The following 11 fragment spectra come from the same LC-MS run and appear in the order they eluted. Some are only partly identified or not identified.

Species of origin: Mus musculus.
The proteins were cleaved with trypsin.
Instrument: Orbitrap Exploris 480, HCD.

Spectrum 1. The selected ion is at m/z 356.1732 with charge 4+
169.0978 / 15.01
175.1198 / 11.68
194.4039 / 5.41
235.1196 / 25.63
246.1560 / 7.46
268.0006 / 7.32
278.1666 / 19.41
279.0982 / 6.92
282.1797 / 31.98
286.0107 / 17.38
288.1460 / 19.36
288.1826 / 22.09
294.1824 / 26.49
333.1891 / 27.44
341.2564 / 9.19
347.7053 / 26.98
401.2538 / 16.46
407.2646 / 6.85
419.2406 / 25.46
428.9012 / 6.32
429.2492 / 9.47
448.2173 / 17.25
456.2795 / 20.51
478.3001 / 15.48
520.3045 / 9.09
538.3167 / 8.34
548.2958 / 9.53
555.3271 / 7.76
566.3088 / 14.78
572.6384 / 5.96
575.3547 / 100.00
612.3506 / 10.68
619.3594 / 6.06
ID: no confident match

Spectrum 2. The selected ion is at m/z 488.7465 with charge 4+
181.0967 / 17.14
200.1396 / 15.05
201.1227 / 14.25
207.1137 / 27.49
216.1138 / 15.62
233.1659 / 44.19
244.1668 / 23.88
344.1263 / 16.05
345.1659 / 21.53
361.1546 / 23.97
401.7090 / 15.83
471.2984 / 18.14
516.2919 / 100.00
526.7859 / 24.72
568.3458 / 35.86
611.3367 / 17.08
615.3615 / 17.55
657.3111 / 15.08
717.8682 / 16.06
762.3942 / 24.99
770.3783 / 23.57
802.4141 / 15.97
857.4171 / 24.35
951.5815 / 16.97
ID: no peptide assigned

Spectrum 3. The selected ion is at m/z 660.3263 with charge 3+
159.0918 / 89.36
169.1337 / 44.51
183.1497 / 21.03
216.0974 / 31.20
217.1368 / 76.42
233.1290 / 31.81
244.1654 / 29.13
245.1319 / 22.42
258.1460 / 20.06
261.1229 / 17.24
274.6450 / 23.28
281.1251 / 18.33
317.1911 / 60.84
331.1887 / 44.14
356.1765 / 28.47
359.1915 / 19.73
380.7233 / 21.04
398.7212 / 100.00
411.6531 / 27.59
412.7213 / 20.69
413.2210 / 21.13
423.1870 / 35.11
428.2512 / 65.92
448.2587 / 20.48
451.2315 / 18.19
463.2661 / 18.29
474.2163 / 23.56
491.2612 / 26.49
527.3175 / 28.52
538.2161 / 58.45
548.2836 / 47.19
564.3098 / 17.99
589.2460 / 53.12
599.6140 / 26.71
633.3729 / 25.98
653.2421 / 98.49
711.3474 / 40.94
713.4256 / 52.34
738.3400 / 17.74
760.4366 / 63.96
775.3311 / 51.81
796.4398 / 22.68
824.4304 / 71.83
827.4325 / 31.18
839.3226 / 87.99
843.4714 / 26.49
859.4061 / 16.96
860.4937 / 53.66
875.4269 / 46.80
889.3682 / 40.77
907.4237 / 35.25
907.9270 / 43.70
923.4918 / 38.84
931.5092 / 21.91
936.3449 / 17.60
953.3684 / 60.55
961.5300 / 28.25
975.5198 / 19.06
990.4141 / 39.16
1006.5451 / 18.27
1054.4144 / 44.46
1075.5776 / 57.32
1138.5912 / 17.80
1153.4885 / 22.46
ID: none found
Seems to contain ions of: YPIEHGIITNWDDM(ox)EK (3+), giving 261.1229 is b2, 538.2161 is y4, 653.2421 is y5, 839.3226 is y6, 953.3684 is y7, 1054.4144 is y8, 1138.5912 is b10

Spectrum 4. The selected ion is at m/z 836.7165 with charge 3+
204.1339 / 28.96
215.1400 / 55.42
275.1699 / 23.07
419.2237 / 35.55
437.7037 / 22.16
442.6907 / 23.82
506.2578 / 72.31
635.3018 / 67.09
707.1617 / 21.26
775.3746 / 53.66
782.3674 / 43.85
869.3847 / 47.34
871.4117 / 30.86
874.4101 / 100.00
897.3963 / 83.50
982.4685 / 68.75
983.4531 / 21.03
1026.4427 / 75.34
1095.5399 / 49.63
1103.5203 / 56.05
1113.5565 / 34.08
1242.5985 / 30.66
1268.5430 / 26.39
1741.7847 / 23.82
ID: unassigned
Seems to contain ions of: EIETYHNLLEGGQEDFESSGAGK (3+), giving 204.1339 is y2, 275.1699 is y3, 419.2237 is y5, 506.2578 is y6, 635.3018 is y7, 782.3674 is y8, 897.3963 is y9, 1026.4427 is y10, 1113.5565 is b9, 1242.5985 is b10, 1268.5430 is y13

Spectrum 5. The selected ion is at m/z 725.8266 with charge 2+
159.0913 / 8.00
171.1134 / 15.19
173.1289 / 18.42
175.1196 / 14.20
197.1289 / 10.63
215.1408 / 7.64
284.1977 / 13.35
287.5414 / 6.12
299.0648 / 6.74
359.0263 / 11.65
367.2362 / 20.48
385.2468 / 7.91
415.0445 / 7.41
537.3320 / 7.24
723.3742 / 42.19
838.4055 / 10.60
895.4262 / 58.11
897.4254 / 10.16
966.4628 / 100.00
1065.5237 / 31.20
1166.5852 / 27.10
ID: no peptide assigned

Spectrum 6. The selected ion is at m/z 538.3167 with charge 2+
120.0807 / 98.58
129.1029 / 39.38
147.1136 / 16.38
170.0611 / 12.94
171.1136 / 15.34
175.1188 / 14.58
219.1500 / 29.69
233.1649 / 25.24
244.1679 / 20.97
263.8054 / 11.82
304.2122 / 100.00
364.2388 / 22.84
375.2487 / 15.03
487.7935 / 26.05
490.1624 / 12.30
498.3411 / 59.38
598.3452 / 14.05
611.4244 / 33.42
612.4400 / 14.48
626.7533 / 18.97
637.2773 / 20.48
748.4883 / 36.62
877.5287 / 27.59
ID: no peptide assigned

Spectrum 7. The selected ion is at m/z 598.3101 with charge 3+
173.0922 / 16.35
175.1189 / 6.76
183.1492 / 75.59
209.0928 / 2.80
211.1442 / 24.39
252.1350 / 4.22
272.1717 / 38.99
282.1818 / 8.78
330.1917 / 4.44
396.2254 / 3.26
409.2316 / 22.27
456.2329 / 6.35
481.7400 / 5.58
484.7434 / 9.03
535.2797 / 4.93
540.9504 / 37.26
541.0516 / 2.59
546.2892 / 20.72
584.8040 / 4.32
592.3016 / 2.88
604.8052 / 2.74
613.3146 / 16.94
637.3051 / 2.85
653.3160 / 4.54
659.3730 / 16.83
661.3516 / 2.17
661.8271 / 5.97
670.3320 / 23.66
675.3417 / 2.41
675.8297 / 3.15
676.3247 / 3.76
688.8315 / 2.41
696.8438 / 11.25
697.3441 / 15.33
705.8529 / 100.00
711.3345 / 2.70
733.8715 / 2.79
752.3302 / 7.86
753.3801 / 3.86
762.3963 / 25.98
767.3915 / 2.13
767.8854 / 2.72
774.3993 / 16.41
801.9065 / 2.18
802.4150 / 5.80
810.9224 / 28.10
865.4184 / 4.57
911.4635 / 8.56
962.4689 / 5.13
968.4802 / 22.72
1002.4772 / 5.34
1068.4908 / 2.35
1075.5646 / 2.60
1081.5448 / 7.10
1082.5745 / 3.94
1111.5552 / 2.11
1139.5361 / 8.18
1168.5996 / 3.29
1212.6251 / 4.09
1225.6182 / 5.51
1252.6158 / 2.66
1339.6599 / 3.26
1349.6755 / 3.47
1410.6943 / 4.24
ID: unassigned

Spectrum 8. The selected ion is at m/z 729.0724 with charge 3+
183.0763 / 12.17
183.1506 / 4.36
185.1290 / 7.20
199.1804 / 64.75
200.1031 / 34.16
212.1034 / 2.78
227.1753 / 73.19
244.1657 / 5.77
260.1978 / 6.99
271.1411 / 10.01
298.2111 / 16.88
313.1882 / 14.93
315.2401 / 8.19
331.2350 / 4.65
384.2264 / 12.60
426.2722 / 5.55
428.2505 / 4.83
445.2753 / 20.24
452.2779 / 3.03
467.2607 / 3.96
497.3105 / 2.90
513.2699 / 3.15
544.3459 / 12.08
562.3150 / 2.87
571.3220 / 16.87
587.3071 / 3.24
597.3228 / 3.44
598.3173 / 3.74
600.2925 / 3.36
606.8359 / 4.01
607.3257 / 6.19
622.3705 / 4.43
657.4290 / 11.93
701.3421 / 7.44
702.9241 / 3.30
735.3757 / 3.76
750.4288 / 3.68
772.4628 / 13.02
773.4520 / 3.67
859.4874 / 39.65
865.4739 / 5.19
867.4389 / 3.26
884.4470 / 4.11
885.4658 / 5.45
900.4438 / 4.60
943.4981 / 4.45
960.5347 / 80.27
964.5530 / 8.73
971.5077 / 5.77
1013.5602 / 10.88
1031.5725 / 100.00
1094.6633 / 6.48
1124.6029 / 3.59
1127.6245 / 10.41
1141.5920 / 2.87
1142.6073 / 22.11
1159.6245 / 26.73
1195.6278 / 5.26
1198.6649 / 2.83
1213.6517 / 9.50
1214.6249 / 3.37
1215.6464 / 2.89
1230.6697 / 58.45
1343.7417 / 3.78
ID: KEDFSKPIIYTLQHIQPK (strong)
Monoisotopic mass: 2184.1943 Da | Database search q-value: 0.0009 | Source protein: Adhesion G protein-coupled receptor E1 (Adgre1, Q61549) | Species: Mus musculus | Stretches of unproven order: K1-K6, P7-I9, T11-L12, H14-Q16, P17-K18
Marked peaks: 244.1657 is y2, 622.3705 is y5, 750.4288 is y6, 964.5530 is y8, 1127.6245 is y9, 735.3757 is b6
Probably mixed in: ILAQATSDLVNAIK (2+), giving 227.1753 is b2, 260.1978 is y2, 298.2111 is b3, 331.2350 is y3, 426.2722 is b4, 445.2753 is y4, 497.3105 is b5, 544.3459 is y5, 657.4290 is y6, 772.4628 is y7, 859.4874 is y8, 960.5347 is y9, 1031.5725 is y10, 1230.6697 is y12

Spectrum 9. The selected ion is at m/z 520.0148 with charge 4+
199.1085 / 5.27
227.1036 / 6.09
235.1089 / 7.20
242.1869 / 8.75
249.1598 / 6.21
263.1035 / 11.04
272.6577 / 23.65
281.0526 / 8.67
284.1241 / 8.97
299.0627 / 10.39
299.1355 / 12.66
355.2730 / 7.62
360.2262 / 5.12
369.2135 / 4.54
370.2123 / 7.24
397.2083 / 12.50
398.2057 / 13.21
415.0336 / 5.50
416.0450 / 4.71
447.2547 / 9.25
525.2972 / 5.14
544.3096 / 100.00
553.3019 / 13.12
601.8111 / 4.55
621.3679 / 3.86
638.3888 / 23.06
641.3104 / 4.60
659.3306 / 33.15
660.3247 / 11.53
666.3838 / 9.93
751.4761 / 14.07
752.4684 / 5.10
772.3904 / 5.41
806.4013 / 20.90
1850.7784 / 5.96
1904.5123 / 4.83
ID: not identified

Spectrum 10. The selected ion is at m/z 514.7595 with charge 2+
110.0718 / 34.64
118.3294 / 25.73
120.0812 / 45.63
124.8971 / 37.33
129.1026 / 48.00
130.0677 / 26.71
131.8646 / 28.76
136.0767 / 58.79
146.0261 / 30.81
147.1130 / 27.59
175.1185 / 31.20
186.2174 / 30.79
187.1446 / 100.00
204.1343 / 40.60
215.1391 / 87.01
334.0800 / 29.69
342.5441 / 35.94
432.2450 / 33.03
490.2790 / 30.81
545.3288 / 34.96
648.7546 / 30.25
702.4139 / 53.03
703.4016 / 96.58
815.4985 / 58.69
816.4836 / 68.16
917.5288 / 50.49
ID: unassigned

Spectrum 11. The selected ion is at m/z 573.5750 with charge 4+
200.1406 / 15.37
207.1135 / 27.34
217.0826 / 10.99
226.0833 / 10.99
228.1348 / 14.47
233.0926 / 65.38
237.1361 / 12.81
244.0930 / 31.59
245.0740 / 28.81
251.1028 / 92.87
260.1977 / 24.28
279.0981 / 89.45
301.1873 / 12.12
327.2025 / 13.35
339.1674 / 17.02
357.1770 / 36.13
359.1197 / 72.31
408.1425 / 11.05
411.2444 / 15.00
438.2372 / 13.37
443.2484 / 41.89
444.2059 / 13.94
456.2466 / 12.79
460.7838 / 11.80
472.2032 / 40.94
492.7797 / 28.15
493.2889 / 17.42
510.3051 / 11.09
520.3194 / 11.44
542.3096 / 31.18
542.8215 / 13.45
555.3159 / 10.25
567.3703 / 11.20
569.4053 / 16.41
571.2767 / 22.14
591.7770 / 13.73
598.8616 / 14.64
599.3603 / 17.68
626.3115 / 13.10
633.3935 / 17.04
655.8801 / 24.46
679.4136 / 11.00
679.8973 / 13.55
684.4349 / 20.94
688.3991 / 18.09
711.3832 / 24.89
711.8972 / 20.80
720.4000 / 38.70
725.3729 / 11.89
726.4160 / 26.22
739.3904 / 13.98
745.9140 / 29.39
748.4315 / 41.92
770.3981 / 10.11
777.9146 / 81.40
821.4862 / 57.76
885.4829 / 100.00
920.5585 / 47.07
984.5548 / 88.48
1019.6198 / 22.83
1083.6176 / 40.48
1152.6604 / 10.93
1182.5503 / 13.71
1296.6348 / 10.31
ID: not identified